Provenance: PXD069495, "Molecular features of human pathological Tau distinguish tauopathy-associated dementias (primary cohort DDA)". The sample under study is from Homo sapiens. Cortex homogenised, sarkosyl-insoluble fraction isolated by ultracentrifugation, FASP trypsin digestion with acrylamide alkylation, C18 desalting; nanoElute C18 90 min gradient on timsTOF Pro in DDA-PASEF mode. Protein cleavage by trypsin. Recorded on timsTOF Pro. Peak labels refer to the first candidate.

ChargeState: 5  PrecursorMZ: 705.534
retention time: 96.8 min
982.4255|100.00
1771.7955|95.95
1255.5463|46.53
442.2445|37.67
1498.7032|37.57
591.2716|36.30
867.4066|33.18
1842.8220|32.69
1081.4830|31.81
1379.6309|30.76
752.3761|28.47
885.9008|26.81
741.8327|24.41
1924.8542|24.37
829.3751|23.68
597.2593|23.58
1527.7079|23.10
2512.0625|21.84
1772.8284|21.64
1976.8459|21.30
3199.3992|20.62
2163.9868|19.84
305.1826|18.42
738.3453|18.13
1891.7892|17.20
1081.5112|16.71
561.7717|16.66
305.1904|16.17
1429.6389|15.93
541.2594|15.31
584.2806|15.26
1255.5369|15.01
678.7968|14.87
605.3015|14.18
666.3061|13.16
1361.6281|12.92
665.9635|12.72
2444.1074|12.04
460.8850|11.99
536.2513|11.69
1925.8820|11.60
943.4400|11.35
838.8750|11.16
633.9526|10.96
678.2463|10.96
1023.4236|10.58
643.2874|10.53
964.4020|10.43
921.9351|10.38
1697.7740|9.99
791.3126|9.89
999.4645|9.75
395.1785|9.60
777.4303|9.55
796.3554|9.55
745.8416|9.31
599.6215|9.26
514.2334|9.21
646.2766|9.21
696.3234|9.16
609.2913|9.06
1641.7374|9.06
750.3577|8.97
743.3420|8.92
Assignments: y3 +GTK at 305.1826, y4 +H at 442.2445, y5 +Y at 605.3015, y6 +F at 752.3761, y7 +D at 867.4066, y8 +D at 982.4255, y9 +V at 1081.4830, y9 2+ at 541.2594, y10 +C(pam) at 1255.5369, y11 2+ +T at 678.7968, y8-H2O at 964.4020
Suggested sequence: LVIPGGIDTSTHFHQTFMNATC(pam)VDDFYHGTK, high, 90%
Mods: propionamide on C22; Chemical formula: C157H231N41O48S2; Bonds covered: 9 of 30; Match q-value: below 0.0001; Precursor neutral mass: 3522.634 Da; Residues whose order the peaks leave open: L1-A20, G29-K31